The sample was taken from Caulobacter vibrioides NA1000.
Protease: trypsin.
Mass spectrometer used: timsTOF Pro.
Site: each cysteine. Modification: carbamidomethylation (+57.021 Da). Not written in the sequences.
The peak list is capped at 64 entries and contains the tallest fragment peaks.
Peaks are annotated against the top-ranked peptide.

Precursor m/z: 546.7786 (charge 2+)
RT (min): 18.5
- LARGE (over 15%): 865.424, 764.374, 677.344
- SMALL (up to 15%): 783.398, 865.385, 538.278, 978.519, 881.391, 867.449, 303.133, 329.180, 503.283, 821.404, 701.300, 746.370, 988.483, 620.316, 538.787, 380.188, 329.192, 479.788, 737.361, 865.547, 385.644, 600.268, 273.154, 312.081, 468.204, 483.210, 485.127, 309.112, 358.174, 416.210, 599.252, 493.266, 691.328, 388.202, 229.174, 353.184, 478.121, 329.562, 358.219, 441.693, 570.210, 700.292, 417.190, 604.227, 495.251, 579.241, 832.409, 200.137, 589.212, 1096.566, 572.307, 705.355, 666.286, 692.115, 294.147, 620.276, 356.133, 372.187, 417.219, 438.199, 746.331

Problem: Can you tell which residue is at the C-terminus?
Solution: Lysine, K.

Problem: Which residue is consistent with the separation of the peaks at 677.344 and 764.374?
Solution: For a gap of 87.030, the match is serine (S), with residue mass 87.032.

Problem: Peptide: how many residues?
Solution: 11 residues long.

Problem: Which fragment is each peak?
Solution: 620.316 [y(6)] | 677.344 [y(7)] | 764.374 [y(8)] | 865.424 [y(9)] | 978.519 [y(10)] | 329.180 [b(3)] | 416.210 [b(4)] | 746.370 [y(8)-H2O] | 701.300 [b(8)-NH3] | 200.137 [a(2)]

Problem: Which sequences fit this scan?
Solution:
1. NITSGASSDIK: 99%